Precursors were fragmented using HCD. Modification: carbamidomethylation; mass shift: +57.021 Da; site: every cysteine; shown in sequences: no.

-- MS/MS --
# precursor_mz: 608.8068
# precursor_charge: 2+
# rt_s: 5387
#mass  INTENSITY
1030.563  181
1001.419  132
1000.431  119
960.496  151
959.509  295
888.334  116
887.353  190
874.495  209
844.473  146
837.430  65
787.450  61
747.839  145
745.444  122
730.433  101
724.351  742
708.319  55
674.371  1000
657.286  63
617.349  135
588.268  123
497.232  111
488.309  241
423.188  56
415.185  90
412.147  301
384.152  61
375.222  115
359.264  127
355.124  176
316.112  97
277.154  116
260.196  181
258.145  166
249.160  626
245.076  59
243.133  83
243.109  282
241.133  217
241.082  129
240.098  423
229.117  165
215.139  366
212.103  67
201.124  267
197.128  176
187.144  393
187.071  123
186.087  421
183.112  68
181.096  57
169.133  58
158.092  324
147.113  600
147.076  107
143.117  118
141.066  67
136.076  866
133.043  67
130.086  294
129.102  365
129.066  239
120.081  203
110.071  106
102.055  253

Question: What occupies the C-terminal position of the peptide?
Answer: Lysine, K.

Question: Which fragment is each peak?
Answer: [(674.371, "y6"), (147.113, "y1"), (240.098, "b2-H2O"), (129.102, "y1-H2O"), (412.147, "b4-H2O"), (959.509, "y9"), (130.086, "y1-NH3"), (102.055, "a1"), (488.309, "y4"), (260.196, "y2"), (355.124, "b3-H2O"), (844.473, "y8"), (617.349, "y5"), (241.082, "b2-NH3"), (359.264, "y3"), (316.112, "int GEE"), (415.185, "int GEEV"), (787.450, "y7")]

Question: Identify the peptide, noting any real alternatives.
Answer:
* EQDGIGEEVLK, probability 99%